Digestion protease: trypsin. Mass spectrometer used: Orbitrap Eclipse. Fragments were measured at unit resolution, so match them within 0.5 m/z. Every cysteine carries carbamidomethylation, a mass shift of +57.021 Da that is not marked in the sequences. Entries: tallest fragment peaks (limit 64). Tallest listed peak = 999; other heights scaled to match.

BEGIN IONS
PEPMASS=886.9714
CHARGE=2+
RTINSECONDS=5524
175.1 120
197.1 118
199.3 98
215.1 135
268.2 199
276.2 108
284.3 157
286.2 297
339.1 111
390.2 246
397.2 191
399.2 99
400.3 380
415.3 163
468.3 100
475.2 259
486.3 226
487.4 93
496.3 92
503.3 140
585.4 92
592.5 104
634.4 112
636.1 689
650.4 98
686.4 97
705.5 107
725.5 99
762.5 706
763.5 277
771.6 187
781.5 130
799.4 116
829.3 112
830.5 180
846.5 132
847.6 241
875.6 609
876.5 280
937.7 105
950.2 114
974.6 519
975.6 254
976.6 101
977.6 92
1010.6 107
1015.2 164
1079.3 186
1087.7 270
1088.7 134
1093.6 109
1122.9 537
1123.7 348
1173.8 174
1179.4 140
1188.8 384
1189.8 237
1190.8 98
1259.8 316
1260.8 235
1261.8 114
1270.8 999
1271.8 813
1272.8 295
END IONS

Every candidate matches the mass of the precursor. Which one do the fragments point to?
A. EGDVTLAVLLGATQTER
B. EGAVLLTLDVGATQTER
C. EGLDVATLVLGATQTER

EGLDVATLVLGATQTER, labeled C. Number of matched b and y ions: 9 for A, 6 for B and 14 for C.

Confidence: high, 99%
Ions assigned: y1 = 175.1, b4-18 = 397.2, b4 = 415.3, a5 = 486.3, b5-18 = 496.3, b6 = 585.4, y5 = 634.4, b7 = 686.4, y6 = 705.5, y7 = 762.5, y7 13C = 763.5, b8-18 = 781.5, b8 = 799.4, y8 = 875.6, y8 13C = 876.5, y9 = 974.6, y9 13C = 975.6, y10 = 1087.7, y10 13C = 1088.7, y11 = 1188.8, y11 13C = 1189.8, y12 = 1259.8, y12 13C = 1260.8